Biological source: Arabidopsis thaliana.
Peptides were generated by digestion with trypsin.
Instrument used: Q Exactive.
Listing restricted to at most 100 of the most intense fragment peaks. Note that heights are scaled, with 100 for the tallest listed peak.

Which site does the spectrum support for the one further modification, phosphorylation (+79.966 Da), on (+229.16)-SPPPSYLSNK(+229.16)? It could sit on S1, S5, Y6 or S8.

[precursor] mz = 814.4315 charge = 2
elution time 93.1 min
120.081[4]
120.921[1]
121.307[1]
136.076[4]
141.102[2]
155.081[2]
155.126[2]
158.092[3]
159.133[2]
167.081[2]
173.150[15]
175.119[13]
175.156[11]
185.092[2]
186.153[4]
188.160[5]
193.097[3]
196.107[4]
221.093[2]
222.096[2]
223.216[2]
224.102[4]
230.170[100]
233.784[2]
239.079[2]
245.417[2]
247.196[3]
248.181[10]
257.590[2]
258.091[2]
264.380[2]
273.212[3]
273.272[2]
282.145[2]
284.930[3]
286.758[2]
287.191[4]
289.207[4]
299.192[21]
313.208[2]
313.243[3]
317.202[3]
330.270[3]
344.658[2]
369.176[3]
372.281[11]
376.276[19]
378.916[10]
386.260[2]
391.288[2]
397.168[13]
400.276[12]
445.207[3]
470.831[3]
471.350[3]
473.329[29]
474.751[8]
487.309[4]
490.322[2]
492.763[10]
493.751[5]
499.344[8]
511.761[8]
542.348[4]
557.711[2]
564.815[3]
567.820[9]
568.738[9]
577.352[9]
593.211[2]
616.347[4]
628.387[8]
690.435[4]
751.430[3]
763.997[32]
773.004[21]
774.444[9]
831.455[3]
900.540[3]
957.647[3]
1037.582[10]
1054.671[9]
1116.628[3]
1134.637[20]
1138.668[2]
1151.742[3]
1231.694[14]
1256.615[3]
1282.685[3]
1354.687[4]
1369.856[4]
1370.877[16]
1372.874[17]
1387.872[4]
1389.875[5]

The assignment to S1 agrees with b1 at 397.168, y8 at 1134.637 and y9 at 1231.694, while the assignment to S5 does not. There is a fit between b1 at 397.168, y8 at 1134.637 and y9 at 1231.694 and S1, and none between b1 at 397.168, y8 at 1134.637 and y9 at 1231.694 and Y6. There is a fit between b1 at 397.168, y8 at 1134.637 and y9 at 1231.694 and S1, and none between b1 at 397.168, y8 at 1134.637 and y9 at 1231.694 and S8. S1 bears the modification, and the peptide is (+229.16)-S(+79.97)PPPSYLSNK(+229.16).

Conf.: 99%
What each peak is: 376.28: y1 | 490.32: y2 | 577.35: y3 | 690.44: y4 | 1037.58: y7 | 1134.64: y8 | 567.82: y8++ | 1231.69: y9 | 616.35: y9++ | 397.17: b1 | 1116.63: y8-H2O | 369.18: a1 | 136.08: Imm-Y | 230.17: whole tag